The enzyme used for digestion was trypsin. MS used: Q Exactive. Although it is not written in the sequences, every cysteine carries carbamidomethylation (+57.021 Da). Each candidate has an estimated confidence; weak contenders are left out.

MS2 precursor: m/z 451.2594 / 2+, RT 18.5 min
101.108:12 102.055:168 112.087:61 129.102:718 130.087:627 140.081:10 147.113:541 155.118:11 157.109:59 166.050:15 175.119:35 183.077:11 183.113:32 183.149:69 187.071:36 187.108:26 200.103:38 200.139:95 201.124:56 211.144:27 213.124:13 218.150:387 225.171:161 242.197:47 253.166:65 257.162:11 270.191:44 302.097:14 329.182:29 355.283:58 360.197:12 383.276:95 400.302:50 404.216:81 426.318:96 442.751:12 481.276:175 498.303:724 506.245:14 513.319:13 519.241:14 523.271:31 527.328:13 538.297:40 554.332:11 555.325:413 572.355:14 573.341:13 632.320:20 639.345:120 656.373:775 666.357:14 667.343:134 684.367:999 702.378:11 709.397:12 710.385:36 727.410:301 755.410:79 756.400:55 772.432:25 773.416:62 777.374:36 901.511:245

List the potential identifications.
RIIDGEAK (0.99)

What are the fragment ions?
684.367: b6+ | 656.373: a6+ | 498.303: b4+ | 129.102: y1-H2O+ | 130.087: y1-NH3+ | 147.113: y1+ | 555.325: b5+ | 218.150: y2+ | 727.410: a7+ | 901.511: parent+ | 481.276: b4-NH3+ | 102.055: imm(E) | 667.343: b6-NH3+ | 383.276: b3+ | 200.139: y2-H2O+ | 404.216: y4+ | 755.410: b7+ | 253.166: b2-NH3+ | 112.087: imm(R-NH3) | 355.283: a3+ | 201.124: y2-NH3+ | 242.197: a2+ | 270.191: b2+ | 538.297: b5-NH3+ | 187.071: internal GE | 329.182: y3-H2O+ | 632.320: y6+ | 666.357: b6-H2O+ | 519.241: y5+ | 302.097: internal DGE | 527.328: a5+ | 101.108: imm(K)

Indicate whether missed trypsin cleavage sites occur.
1 missed: after R1.

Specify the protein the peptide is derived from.
DUF3798 domain-containing protein (FUT82_04205, A0A0B7GZD5, Treponema phagedenis), residues 336 to 343; the same sequence is also encoded elsewhere (other genes: 1).

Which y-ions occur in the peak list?
y1, y2, y4, y5 and y6.

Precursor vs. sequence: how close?
From the calculated m/z, 451.2587, an error of +1.5 ppm follows.